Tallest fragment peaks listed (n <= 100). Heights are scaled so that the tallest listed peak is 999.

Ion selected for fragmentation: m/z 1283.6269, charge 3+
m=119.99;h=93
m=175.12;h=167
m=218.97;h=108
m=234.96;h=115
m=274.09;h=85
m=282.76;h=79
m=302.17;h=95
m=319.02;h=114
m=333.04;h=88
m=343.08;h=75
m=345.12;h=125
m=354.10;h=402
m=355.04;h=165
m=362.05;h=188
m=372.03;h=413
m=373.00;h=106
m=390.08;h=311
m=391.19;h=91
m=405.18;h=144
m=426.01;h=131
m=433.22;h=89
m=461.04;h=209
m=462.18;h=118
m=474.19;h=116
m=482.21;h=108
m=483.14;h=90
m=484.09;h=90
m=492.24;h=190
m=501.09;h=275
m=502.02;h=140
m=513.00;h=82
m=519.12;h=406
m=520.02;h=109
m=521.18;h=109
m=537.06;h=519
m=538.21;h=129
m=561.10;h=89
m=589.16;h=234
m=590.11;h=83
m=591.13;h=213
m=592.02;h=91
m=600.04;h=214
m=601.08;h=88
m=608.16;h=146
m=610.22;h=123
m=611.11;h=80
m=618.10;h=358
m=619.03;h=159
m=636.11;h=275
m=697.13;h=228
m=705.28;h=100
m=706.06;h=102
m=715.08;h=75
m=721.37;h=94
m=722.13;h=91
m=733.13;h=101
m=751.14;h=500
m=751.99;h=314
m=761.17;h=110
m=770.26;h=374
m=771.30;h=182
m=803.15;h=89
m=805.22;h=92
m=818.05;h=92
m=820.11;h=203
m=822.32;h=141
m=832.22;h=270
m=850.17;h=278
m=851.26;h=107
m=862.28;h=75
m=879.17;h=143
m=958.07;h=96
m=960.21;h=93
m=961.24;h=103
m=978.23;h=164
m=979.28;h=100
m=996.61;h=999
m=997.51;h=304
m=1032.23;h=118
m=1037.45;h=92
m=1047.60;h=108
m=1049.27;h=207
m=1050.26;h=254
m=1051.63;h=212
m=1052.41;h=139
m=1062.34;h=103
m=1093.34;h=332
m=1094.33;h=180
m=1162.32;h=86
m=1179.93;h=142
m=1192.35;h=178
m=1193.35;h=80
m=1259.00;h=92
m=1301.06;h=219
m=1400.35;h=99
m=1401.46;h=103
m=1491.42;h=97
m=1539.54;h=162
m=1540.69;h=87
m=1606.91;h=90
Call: SGSSAFVDVQAPTPQQQQPQQVPHLVGSTQMQQGTR isolated at M+1
How sure: 50%
Could also be: SGSSAFVDVQ[+0.9840]APTPQQQQPQQVPHLVGSTQMQQGTR - 25%; something unlisted - 25%
Observed mass: 3847.859 Da (M+1 peak)
Fragment annotation, taking the likeliest candidate:
119.99 immonium F
319.02 b4
333.04 y3
372.03 b5-H2O
373.00 b5-H2O 13C
390.08 b5
391.19 b5 13C
461.04 y4
519.12 b6-H2O or y9(2+)
537.06 b6
538.21 b6 13C
589.16 y5
590.11 y5 13C
608.16 a7
618.10 b7-H2O
619.03 b7-H2O 13C
636.11 b7
733.13 b8-H2O
751.14 b8
751.99 b8 13C
770.26 y14(2+)
832.22 b9-H2O
850.17 b9
851.26 b9 13C
961.24 b10-NH3
978.23 b10
979.28 b10 13C
996.61 y18(2+)
1049.27 b11
1093.34 y10
1094.33 y10 13C
1192.35 y11
1193.35 y11 13C
1301.06 y23(2+)
1400.35 y25(2+)
1539.54 y14
1540.69 y14 13C
1606.91 y29(2+)

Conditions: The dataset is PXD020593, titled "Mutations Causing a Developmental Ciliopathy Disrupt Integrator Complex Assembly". The study's record names Drosophila melanogaster and Homo sapiens. Conditions of this sample: strain: S2. Digestion: trypsin. Instrument = Orbitrap Fusion. The fragment scans are low resolution (about ±0.5 m/z).